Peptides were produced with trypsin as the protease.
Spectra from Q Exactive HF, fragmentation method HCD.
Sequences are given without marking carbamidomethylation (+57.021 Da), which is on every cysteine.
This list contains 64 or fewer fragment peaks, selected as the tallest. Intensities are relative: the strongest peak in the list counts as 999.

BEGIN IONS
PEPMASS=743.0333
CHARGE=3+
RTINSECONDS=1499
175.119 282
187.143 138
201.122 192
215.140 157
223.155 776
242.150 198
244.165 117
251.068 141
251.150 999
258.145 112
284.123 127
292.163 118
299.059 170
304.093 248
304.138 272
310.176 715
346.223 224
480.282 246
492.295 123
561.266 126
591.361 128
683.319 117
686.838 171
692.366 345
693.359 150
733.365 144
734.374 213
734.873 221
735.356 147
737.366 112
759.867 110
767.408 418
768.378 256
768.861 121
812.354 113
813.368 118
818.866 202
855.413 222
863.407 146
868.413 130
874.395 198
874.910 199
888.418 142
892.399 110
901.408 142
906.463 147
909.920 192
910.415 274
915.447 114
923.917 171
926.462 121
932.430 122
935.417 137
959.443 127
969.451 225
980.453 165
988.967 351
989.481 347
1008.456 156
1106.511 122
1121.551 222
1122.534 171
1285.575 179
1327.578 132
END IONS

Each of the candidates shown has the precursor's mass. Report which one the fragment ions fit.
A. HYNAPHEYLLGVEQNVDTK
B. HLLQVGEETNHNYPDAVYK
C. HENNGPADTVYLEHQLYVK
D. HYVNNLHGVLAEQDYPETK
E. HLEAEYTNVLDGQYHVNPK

B = HLLQVGEETNHNYPDAVYK.

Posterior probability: 99%
Peak assignments: a2 = 223.155, int(LQ) = 242.150, b2 = 251.150, int(PDA) = 284.123, y2-18 = 292.163, y2 = 310.176, b3-18 = 346.223, y4 = 480.282, b4 = 492.295, b5 = 591.361, b12(2+) = 686.838, y6 = 692.366, precursor-17(3+) = 737.366, b13-17(2+) = 759.867, b13(2+) = 768.378, y14(2+) = 818.866, y7 = 855.413, y15(2+) = 868.413, b15(2+) = 874.395, b16-17(2+) = 901.408, b8 = 906.463, b16(2+) = 909.920, b16(2+) isotope = 910.415, y16-17(2+) = 923.917, y16(2+) = 932.430, b17(2+) = 959.443, y8 = 969.451, y17-17(2+) = 980.453, y17(2+) = 988.967, y9 = 1106.511, b10 = 1121.551